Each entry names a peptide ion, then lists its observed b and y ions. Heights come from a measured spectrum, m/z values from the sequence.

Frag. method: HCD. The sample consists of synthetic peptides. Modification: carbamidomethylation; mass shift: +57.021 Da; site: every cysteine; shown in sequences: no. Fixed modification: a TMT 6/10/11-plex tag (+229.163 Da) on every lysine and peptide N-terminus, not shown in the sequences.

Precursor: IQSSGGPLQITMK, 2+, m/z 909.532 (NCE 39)
343.25	999	b1
376.28	829	y1
471.31	799	b2
507.32	480	y2
558.34	280	b3
608.36	809	y3
645.38	270	b4
702.40	270	b5
721.45	440	y4
759.42	619	b6
849.51	270	y5
856.47	110	b7
969.56	350	b8
1059.64	230	y7
1097.62	589	b9
1116.66	140	y8
1173.69	140	y9
1210.70	250	b10
1260.72	140	y10
1311.75	130	b11
1347.75	160	y11
1442.79	70	b12
1475.81	140	y12

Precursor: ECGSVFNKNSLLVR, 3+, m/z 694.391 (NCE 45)
175.12	999	y1
274.19	120	y2
359.21	380	b1
387.27	100	y3
500.36	80	y4
519.24	160	b2
529.85	10	y7++
576.26	210	b3
586.87	10	y8++
587.39	120	y5
660.40	30	y9++
663.30	599	b4
690.87	80	b8++
701.43	110	y6
747.89	130	b9++
753.45	10	y11++
762.37	340	b5
791.41	110	b10++
847.95	20	b11++
861.98	20	y13++
909.43	130	b6
954.03	20	b13++
1023.48	120	b7
1058.69	20	y7
1172.73	30	y8
1319.80	30	y9
1418.87	10	y10
1694.89	10	b11

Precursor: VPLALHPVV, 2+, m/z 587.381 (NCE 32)
217.15	100	y2
314.21	999	y3
329.24	460	b1
430.78	629	b6++
451.27	60	y4
479.31	110	b7++
528.84	170	b8++
539.38	30	b3
610.41	210	b4
723.50	529	b5
845.52	30	y8
860.56	280	b6

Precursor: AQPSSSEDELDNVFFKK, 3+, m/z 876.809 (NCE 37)
301.21	559	b1
367.27	50	y2++
376.28	300	y1
429.27	999	b2
440.80	120	y3++
514.34	240	y4++
526.32	20	b3
563.87	110	y5++
613.35	120	b4
620.89	500	y6++
678.41	70	y7++
700.38	120	b5
733.53	140	y2
734.95	100	y8++
787.41	60	b6
799.47	120	y9++
856.98	30	y10++
880.60	170	y3
916.46	80	b7
921.51	20	y11++
965.02	20	y12++
1008.54	30	y13++
1027.67	250	y4
1031.48	160	b8
1052.05	20	y14++
1100.58	150	y15++
1126.74	30	y5
1127.08	20	b16++
1160.53	130	b9
1240.78	50	y6
1273.61	20	b10
1355.81	50	y7
1388.64	80	b11
1468.89	10	y8
1502.68	30	b12
1601.75	10	b13

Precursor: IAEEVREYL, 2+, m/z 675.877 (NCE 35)
132.10	109	y1
295.17	130	y2
343.25	434	b1
414.29	174	b2
464.28	391	b6++
528.80	152	b7++
543.33	456	b3
580.31	87	y4
610.33	152	b8++
672.38	999	b4
679.38	825	y5
771.45	195	b5
808.42	109	y6
937.46	109	y7
1008.50	608	y8

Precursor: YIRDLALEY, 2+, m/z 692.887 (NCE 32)
182.08	140	y1
311.12	50	y2
389.23	509	b4++
393.23	80	b1
424.21	20	y3
445.77	80	b5++
481.29	250	b6++
506.32	40	b2
537.83	360	b7++
602.35	999	b8++
608.33	10	y5
662.42	20	b3
777.45	40	b4
879.46	20	y7
890.53	20	b5
961.57	80	b6
992.54	50	y8
1074.65	70	b7
1203.69	50	b8

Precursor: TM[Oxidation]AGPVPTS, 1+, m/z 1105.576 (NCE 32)
304.15	233	y3
331.22	137	b1
478.25	178	b2
500.27	27	y5
549.29	246	b3
557.29	27	y6
606.31	315	b4
628.33	27	y7
703.36	82	b5
775.37	14	y8
802.43	999	b6
1000.53	137	b8

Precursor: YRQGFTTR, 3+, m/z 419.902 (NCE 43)
175.12	999	y1
275.17	250	b2++
276.17	200	y2
339.20	60	b3++
367.71	230	b4++
377.21	340	y3
441.25	130	b5++
491.77	70	b6++
524.28	150	y4
542.29	60	b7++
581.30	490	y5
709.36	300	y6

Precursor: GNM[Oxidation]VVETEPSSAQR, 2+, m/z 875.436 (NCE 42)
175.12	559	y1
287.19	290	b1
303.18	80	y2
374.21	80	y3
401.23	450	b2
461.25	110	y4
548.27	160	b3
645.33	999	y6
647.34	130	b4
746.41	60	b5
774.37	120	y7
875.42	310	y8
976.50	20	b7
1004.46	130	y9
1103.53	160	y10
1105.54	20	b8
1202.60	80	y11

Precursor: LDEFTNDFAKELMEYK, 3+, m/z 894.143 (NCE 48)
343.25	350	b1
376.28	400	y1
458.28	999	b2
539.34	270	y2
587.32	480	b3
668.38	100	y3
699.91	10	y7++
734.39	150	b4
799.42	90	y4
820.44	30	b10++
835.44	50	b5
884.96	20	b11++
912.51	60	y5
949.48	50	b6
1041.55	20	y6
1064.51	240	b7
1211.58	40	b8
1282.62	20	b9

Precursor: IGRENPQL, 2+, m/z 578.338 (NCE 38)
132.10	67	y1
260.16	133	y2
343.21	300	b4++
343.25	266	b1
357.21	782	y3
400.23	999	b5++
448.76	466	b6++
471.26	83	y4
512.79	966	b7++
685.42	200	b4
799.46	300	b5
813.42	500	y7

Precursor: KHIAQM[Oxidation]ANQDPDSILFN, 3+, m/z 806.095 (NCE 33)
133.06	90	y1
280.13	160	y2
362.75	20	b2++
393.21	20	y3
419.29	20	b3++
454.81	30	b4++
518.84	50	b5++
587.43	40	b1
592.35	50	b6++
627.87	70	b7++
684.89	90	b8++
724.49	20	b2
748.92	130	b9++
806.44	999	b10++
837.57	30	b3
908.61	20	b4
912.48	70	b12++
955.99	80	b13++
1012.54	30	b14++
1036.67	20	b5
1069.08	20	b15++

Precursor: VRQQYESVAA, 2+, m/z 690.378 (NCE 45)
161.09	280	y2
329.24	230	b1
452.76	230	b5++
485.34	200	b2
517.29	999	b6++
560.80	400	b7++
610.34	80	b8++
613.40	220	b3
741.46	110	b4
904.52	110	b5
1033.56	280	b6
1120.59	120	b7

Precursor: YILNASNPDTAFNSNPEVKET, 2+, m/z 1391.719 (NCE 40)
393.23	999	b1
506.32	649	b2
606.37	280	y3
619.40	410	b3
705.43	250	y4
733.44	490	b4
804.48	260	b5
834.48	30	y5
891.51	190	b6
931.53	470	y6
1005.56	240	b7
1045.57	80	y7
1102.61	20	b8
1132.60	90	y8
1217.64	50	b9
1246.65	30	y9
1318.68	20	b10
1393.72	30	y10